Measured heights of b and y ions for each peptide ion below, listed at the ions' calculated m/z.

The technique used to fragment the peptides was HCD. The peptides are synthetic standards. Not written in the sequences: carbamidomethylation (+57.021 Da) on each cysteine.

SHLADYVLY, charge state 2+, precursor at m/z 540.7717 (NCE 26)
#1 182.081 -> I=48 y1
#2 225.098 -> I=2 b2
#3 295.165 -> I=45 y2
#4 338.182 -> I=3 b3
#5 344.158 -> I=1 b6++
#6 393.693 -> I=5 b7++
#7 409.219 -> I=3 b4
#8 450.235 -> I=2 b8++
#9 524.246 -> I=5 b5
#10 687.310 -> I=33 b6
#11 786.378 -> I=100 b7
#12 899.462 -> I=33 b8

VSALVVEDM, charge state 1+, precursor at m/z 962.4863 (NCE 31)
#1 150.058 -> I=4 y1
#2 258.145 -> I=24 b3
#3 265.085 -> I=7 y2
#4 371.229 -> I=100 b4
#5 394.128 -> I=5 y3
#6 470.297 -> I=58 b5
#7 493.196 -> I=5 y4
#8 569.366 -> I=6 b6
#9 592.265 -> I=3 y5

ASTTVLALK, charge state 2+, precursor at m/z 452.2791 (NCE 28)
#1 147.113 -> I=32 y1
#2 159.076 -> I=35 b2
#3 260.197 -> I=17 y2
#4 272.197 -> I=3 y5++
#5 322.721 -> I=9 y6++
#6 331.234 -> I=22 y3
#7 373.245 -> I=8 y7++
#8 444.318 -> I=43 y4
#9 543.386 -> I=63 y5
#10 644.434 -> I=100 y6
#11 745.482 -> I=92 y7
#12 832.514 -> I=28 y8

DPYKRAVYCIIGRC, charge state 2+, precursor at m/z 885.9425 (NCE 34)
#1 179.048 -> I=2 y1
#2 392.171 -> I=1 y3
#3 634.324 -> I=1 y10++
#4 698.371 -> I=1 y11++
#5 779.903 -> I=1 y12++
#6 796.922 -> I=1 b13++
#7 828.429 -> I=100 y13++
#8 941.433 -> I=2 y7
#9 1040.502 -> I=2 y8
#10 1111.539 -> I=3 y9